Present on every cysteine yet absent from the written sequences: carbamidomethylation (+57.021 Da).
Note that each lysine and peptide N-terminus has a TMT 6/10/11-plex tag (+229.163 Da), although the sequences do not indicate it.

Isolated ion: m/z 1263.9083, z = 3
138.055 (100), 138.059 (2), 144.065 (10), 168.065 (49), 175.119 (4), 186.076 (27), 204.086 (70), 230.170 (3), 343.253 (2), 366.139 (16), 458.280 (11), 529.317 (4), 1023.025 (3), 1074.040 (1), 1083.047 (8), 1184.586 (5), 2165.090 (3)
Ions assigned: 138.055 (oxonium HexNAc fragment), 144.065 (oxonium HexNAc fragment), 168.065 (oxonium HexNAc-2H2O), 175.119 (y1), 186.076 (oxonium HexNAc-H2O), 204.086 (oxonium HexNAc), 230.170 (tag ion), 343.253 (b1), 366.139 (oxonium HexHexNAc), 458.280 (b2), 529.317 (b3), 1083.047 (Y1++), 1184.586 (Y2++), 2165.090 (Y1)
Sequence: LDAPTNLQFVNETDR, glycosylated (about 1826 Da of glycan, composition uncertain), taking the precursor as the M+2 isotope peak (prob. 90%)

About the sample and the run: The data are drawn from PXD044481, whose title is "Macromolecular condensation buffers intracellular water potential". The sample under study is from Mus musculus. Enzymatic digestion was performed using trypsin. How were the spectra acquired? On Q Exactive, using HCD.